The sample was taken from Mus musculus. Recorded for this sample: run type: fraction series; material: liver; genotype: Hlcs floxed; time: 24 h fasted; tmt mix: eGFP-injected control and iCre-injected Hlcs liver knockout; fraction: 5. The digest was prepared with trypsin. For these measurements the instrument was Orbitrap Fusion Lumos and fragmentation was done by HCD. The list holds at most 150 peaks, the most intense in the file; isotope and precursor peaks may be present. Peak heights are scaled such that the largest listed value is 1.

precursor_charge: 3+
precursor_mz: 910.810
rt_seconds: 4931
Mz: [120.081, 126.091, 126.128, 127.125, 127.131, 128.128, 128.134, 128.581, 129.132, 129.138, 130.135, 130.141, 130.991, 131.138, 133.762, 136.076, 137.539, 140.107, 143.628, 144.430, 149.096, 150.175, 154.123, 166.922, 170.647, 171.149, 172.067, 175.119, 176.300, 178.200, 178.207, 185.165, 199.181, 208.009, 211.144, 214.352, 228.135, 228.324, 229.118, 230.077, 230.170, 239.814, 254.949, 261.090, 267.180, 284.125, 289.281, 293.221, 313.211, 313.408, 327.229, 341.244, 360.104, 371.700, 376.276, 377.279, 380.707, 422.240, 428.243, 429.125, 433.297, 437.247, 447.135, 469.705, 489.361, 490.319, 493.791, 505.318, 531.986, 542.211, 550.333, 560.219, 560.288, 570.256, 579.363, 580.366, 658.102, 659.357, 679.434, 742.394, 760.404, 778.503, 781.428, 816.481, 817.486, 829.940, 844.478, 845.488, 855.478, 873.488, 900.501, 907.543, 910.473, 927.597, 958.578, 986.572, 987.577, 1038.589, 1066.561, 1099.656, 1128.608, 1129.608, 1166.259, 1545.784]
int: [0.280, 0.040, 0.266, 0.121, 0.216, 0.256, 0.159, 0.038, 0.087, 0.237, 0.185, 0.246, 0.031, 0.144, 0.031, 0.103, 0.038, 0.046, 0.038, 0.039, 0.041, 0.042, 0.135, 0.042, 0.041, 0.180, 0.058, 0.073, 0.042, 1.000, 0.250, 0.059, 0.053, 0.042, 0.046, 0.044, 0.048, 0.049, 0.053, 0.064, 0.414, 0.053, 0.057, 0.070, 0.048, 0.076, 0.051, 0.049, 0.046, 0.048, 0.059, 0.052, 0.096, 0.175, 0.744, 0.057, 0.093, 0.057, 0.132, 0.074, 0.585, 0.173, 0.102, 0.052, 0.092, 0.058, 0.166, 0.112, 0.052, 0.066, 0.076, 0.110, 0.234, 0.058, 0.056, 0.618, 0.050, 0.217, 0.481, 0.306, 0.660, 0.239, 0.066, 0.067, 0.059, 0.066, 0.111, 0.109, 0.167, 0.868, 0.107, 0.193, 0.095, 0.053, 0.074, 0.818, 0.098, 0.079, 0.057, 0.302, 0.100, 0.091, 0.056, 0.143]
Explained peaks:
376.276	y1 +K(+229.16)
433.297	y2 +G
580.366	y3 +F
679.434	y4 +V
778.503	y5 +V
907.543	y6 +E
1038.589	y7 +M
560.288	b4
659.357	b5 +V
760.404	b6 +T
873.488	b7 +I
986.572	b8 +I
1099.656	b9 +I
1545.784	b13
742.394	b6-H2O
855.478	b7-H2O
845.488	a7
958.578	a8
229.118	int(EV)
261.090	int(ME)
360.104	int(DED)
447.135	int(SDED)
120.081	Imm-F
230.170	tag ion
126.128	reporter ion
127.125	reporter ion
127.131	reporter ion
128.128	reporter ion
128.134	reporter ion
129.132	reporter ion
129.138	reporter ion
130.135	reporter ion
130.141	reporter ion
131.138	reporter ion
377.279	y1 isotope
987.577	b8 isotope
Match: (+229.16)-GSADVTIIISDEDFMEVVFGK(+229.16)
Confidence: 0.90
Modifications: a TMT 6/10/11-plex tag on the N-terminus and a TMT 6/10/11-plex tag on K21; Chemical formula: C117[13C]8H198N24[15N]2O39S; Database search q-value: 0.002; Protein's organism: Mus musculus; Measured neutral mass: 2729.408 Da